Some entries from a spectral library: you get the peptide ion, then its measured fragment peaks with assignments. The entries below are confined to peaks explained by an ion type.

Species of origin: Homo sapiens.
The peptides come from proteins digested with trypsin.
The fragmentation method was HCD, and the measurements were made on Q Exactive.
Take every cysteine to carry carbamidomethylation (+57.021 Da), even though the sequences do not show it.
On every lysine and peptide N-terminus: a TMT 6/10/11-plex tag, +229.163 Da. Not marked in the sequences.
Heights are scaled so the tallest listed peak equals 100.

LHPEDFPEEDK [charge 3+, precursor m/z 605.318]
120.08,12 [F immonium]
199.11,25 [internal PE-CO]
227.10,24 [internal PE]
230.17,72 [cleaved tag]
235.12,4 [internal HP]
240.66,5 [b2++]
289.19,2 [b3++]
315.26,15 [a1]
342.13,43 [internal PED]
343.25,52 [b1]
353.71,17 [b4++]
359.25,2 [y1-NH3]
376.28,58 [y1]
402.22,4 [b5-H2O++]
411.22,60 [b5++]
414.72,2 [y5-H2O++]
423.72,12 [y5++]
452.32,25 [a2]
479.19,2 [internal HPED]
480.31,100 [b2]
484.76,2 [b6++]
489.20,2 [internal PEDF]
491.30,21 [y2]
533.28,2 [b7++]
602.33,8 [y3-H2O]
620.35,29 [y3]
706.41,4 [b4]
731.38,13 [y4-H2O]
749.39,30 [y4]
821.44,35 [b5]
846.44,41 [y5]
940.51,4 [a6]
968.50,4 [b6]
1108.54,2 [y7]
Probability correct: 99%

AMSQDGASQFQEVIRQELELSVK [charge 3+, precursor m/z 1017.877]
120.08,9 [F immonium]
216.10,6 [internal SQ]
230.17,100 [cleaved tag]
273.21,20 [a1]
301.21,51 [b1]
376.28,61 [y1]
404.25,11 [a2]
432.25,29 [b2]
475.34,17 [y2]
491.29,6 [a3]
519.28,14 [b3]
562.38,27 [y3]
647.34,10 [b4]
675.46,22 [y4]
762.37,67 [b5]
771.98,11 [y11++]
804.50,12 [y5]
819.39,12 [b6]
862.43,6 [a7]
890.42,19 [b7]
917.59,15 [y6]
977.45,9 [b8]
1012.21,19 [precursor-NH3+++]
1046.63,9 [y7]
1068.02,8 [b17++]
1081.61,7 [y16++]
1105.51,14 [b9]
1145.63,40 [y18++]
1174.69,10 [y8]
1189.09,11 [b19++]
1203.15,7 [y19++]
1245.63,7 [b20++]
1252.58,8 [b10]
1280.14,5 [b21-H2O++]
1289.14,8 [b21++]
1310.69,9 [y21++]
1313.76,6 [y9-NH3]
1376.21,7 [y22++]
1380.65,5 [b11]
1509.69,6 [b12]
Probability correct: 99%

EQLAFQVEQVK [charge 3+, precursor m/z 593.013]
120.08,51 [F immonium]
201.12,4 [internal VE-CO]
211.11,3 [internal VE-H2O]
229.12,6 [internal VE]
230.17,32 [cleaved tag]
258.11,5 [internal EQ]
276.13,16 [internal FQ]
331.22,4 [a1]
359.21,13 [b1]
376.28,92 [y1]
459.28,6 [a2]
475.34,52 [y2]
487.27,45 [b2]
572.36,12 [a3]
585.39,4 [y3-H2O]
586.38,11 [y3-NH3]
600.36,60 [b3]
603.40,26 [y3]
643.40,7 [a4]
671.39,100 [b4]
714.43,8 [y4-H2O]
732.45,26 [y4]
790.47,9 [a5]
818.46,35 [b5]
831.51,14 [y5]
918.53,6 [a6]
946.52,28 [b6]
1045.59,3 [b7]
Probability correct: 99%

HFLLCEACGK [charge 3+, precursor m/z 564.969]
120.08,26 [F immonium]
133.04,32 [C(cam) immonium]
230.17,94 [cleaved tag]
257.65,16 [b2++]
262.09,8 [internal CE-CO]
290.08,15 [internal CE]
297.17,9 [y3++]
314.19,20 [b3++]
339.23,10 [a1]
361.12,7 [internal CEA]
367.23,60 [b1]
370.74,7 [b4++]
376.28,47 [y1]
433.30,85 [y2]
486.30,16 [a2]
514.30,100 [b2]
593.33,70 [y3]
599.39,12 [a3]
627.38,94 [b3]
664.36,36 [y4]
712.47,7 [a4]
740.47,37 [b4]
775.40,6 [y5-H2O]
793.41,15 [y5]
953.44,12 [y6]
Probability correct: 99%